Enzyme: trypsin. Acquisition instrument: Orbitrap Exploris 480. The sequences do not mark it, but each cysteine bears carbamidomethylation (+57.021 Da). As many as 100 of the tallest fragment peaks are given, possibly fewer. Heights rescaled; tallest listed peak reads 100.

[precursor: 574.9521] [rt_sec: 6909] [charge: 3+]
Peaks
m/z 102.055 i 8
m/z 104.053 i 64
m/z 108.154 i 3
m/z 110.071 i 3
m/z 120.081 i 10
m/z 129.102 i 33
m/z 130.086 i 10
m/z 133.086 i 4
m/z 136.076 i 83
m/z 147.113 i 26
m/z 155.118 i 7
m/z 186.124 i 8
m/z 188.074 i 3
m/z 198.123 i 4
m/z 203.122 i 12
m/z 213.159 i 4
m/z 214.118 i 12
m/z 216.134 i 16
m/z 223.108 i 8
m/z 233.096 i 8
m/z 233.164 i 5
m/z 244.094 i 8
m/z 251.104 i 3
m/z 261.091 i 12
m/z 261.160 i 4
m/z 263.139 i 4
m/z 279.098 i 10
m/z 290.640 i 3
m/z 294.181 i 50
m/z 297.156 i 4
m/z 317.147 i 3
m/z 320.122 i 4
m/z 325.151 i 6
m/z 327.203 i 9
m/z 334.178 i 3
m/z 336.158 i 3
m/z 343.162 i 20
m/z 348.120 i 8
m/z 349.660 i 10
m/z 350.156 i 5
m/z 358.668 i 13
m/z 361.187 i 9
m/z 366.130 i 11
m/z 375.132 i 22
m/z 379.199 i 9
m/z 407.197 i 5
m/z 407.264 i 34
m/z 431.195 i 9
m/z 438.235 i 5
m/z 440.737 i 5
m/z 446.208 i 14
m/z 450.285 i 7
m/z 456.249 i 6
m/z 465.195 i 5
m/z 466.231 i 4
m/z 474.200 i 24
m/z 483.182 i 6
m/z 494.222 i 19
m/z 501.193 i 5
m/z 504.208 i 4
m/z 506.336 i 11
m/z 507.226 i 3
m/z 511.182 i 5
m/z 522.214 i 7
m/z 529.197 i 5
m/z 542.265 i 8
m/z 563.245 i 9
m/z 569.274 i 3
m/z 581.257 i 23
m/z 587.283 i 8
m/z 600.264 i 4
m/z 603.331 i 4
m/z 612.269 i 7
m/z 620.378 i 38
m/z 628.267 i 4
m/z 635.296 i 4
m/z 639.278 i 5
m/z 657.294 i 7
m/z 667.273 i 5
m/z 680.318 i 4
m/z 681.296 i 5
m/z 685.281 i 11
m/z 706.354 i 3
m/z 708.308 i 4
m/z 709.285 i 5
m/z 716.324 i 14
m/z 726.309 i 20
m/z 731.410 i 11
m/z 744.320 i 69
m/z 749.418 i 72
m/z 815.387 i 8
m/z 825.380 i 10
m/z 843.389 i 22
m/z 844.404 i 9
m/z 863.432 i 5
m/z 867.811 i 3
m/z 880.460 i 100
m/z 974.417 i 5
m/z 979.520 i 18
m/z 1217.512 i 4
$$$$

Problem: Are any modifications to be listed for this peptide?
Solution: No, nothing to report.

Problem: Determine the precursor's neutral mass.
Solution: It is 1721.834 Da, since (m/z − 1.00728) × 3 gives that value.

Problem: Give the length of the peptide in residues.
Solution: Peptide length = 14 residues.

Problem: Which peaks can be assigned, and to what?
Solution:
147.11 y1 +K
294.18 y2 +F
407.26 y3 +L
506.34 y4 +V
620.38 y5 +N
749.42 y6 +E
880.46 y7 +M
440.74 y7++
979.52 y8 +V
216.13 b2 +SK
379.20 b3 +Y
494.22 b4 +D
581.26 b5 +S
744.32 b6 +Y
843.39 b7 +V
974.42 b8 +M
1217.51 b10 +EN
129.10 y1-H2O
130.09 y1-NH3
731.41 y6-H2O
863.43 y7-NH3
198.12 b2-H2O
361.19 b3-H2O
563.25 b5-H2O
726.31 b6-H2O
825.38 b7-H2O
466.23 a4
716.32 a6
569.27 precursor-NH3+++
186.12 int. NV-CO
213.16 int. VL
214.12 int. NV
223.11 int. SY-CO
233.10 int. ME-CO
233.16 int. LF-CO
244.09 int. EN
251.10 int. SY
261.09 int. ME
261.16 int. LF
263.14 int. YV
279.10 int. YD
325.15 int. ENV-H2O
327.20 int. NVL
343.16 int. ENV
348.12 int. YDS-H2O
366.13 int. YDS
375.13 int. MEN
465.20 int. DSYV
474.20 int. VMEN
529.20 int. YDSY
102.06 imm. E
104.05 imm. M
120.08 imm. F
136.08 imm. Y

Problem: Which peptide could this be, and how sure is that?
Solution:
* SKYDSYVMENVLFK [very strong, 99%]